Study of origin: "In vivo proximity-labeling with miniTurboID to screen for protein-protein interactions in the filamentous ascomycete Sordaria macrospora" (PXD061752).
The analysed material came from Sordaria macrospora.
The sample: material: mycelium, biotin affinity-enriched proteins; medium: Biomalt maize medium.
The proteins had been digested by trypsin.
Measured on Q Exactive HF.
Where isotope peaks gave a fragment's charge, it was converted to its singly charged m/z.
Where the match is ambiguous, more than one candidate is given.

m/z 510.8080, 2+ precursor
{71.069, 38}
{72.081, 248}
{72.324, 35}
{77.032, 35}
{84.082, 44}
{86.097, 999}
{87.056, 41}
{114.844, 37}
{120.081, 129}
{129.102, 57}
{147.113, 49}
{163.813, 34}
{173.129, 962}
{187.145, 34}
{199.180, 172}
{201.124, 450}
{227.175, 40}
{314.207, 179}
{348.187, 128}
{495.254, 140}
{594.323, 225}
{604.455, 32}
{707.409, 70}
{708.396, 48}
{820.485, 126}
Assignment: SLLLVFGGSK (near certain, 99%)
Molecular formula: C48H81N11O13
Intensity explained: 92%
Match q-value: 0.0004
From protein: PRO22 (pro22, A0A8S8ZZ05)
Position in protein: 372-381
Taxon: Sordaria macrospora
Precursor neutral mass: 1019.601 Da
Fragment assignments: y1 = 147.113; y4 = 348.187; y5 = 495.254; y6 = 594.323; y7 = 707.409; y8 = 820.485; b2 = 201.124; b3 = 314.207; y1-H2O = 129.102; a2 = 173.129; internal LL-CO = 199.180; internal LL = 227.175; imm V = 72.081; imm K-NH3 = 84.082; imm L/I = 86.097; imm F = 120.081